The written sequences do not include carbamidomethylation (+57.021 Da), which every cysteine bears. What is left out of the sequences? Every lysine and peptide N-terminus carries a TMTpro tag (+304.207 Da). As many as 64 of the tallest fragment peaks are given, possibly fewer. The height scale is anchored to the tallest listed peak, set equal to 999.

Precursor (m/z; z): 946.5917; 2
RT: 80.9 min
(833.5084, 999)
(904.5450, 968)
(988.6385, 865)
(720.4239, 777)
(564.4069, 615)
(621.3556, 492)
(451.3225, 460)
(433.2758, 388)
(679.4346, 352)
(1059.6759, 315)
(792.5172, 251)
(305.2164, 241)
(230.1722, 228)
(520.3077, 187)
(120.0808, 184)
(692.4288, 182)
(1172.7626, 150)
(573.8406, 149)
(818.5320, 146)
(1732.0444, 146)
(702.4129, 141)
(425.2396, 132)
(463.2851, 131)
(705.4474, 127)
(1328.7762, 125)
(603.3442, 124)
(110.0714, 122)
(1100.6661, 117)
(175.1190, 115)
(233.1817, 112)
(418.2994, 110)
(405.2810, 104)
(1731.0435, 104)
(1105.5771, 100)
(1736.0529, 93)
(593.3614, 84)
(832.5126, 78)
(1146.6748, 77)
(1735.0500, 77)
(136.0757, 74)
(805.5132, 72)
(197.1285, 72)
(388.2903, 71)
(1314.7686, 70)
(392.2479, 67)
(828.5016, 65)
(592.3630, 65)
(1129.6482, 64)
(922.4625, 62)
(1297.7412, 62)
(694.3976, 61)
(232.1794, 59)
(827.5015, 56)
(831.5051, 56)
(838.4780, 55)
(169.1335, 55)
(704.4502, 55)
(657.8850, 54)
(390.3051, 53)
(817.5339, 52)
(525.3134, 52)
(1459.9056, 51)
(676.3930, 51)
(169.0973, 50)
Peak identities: 451.3225: y1 +K, 564.4069: y2 +L, 679.4346: y3 +D, 792.5172: y4 +I, 988.6385: y6 +PV, 1059.6759: y7 +A, 1172.7626: y8 +L, 1459.9056: y11 +STV, 433.2758: b1 +Q, 520.3077: b2 +S, 621.3556: b3 +T, 720.4239: b4 +V, 833.5084: b5 +L, 904.5450: b6 +A, 1100.6661: b8 +PV, 1328.7762: b10 +ID, 603.3442: b3-H2O, 702.4129: b4-H2O, 405.2810: a1, 593.3614: a3, 692.4288: a4, 805.5132: a5, 169.0973: int AP, 169.1335: int PV-CO, 197.1285: int PV, 425.2396: int PVID, 305.2164: tag ion
Best candidate: QSTVLAPVIDLK
Certainty: 0.99
Modified residues: only the fixed ones
Formula: C74[13C]14H152N16[15N]4O24
Theoretical neutral mass: 1891.1639 Da
Precursor mass error: +2.6 ppm
Explained intensity: 72%
Cleavages seen: 10 of 11
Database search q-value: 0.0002
Source protein: Splicing factor 45 (RBM17, Q96I25)
Species: Homo sapiens
Neutral mass: 1891.169 Da

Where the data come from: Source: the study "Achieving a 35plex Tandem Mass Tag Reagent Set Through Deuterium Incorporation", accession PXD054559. The biological material was derived from Homo sapiens. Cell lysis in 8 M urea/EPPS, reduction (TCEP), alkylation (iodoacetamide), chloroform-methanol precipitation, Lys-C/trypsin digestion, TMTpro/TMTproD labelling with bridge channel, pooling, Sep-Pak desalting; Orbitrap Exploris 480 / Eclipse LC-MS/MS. Sample conditions: material: cells. Proteins were digested with trypsin. Fragmentation was done with HCD.